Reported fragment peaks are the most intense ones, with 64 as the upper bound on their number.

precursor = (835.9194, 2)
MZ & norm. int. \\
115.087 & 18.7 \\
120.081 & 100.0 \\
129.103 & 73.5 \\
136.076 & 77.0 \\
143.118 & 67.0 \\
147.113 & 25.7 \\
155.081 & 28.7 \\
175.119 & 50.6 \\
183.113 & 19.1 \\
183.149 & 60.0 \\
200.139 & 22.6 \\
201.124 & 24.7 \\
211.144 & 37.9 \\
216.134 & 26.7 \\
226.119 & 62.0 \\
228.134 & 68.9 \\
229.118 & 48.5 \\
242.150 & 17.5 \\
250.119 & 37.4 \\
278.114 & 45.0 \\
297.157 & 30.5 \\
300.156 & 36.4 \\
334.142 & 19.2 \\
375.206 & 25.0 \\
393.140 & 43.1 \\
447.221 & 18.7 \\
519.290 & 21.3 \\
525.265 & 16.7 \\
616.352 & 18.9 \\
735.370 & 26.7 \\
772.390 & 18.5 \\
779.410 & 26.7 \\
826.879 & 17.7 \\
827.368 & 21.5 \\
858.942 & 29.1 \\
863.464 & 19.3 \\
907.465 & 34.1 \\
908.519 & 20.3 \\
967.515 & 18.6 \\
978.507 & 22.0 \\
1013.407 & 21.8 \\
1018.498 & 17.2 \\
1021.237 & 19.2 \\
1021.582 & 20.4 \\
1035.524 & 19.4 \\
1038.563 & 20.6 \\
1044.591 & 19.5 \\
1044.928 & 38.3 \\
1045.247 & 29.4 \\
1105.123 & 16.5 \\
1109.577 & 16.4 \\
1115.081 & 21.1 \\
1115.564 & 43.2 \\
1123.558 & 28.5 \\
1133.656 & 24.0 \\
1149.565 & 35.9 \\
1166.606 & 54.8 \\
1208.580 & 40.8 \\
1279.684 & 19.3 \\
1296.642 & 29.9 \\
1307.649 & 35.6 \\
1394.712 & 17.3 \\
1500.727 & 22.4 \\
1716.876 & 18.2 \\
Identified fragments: 175.119 is y1, 616.352 is y5, 779.410 is y6, 907.465 is y7, 1035.524 is y8, 1149.565 is y9, 1296.642 is y10, 1500.727 is y12, 228.134 is b2, 375.206 is b3, 1018.498 is y8-NH3, 143.118 is a1, 200.139 is a2, 120.081 is immonium F, 136.076 is immonium Y
Peptide matches:
#1 (cam)-IGFFNQQYAEQLR	fairly high
Modifications: carbamidomethylation on the N-terminus | Molecular formula: C76H111N21O22 | Intensity explained: 30% | From protein: ATP-binding cassette sub-family F member 1 (ABCF1, Q8NE71) | Protein positions: 690-702 | Observed mass: 1669.824 Da | Residues the ladder does not order: A9-L12

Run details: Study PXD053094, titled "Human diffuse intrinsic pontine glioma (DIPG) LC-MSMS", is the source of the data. Biological source: Homo sapiens. Sample conditions: material: anti-Flag immunoprecipitate from whole-cell lysate; extract: Flag affinity pull-down, SDS-PAGE gel bands. Proteins were subjected to digestion with trypsin. Mass spectrometer Q Exactive HF, fragmentation HCD.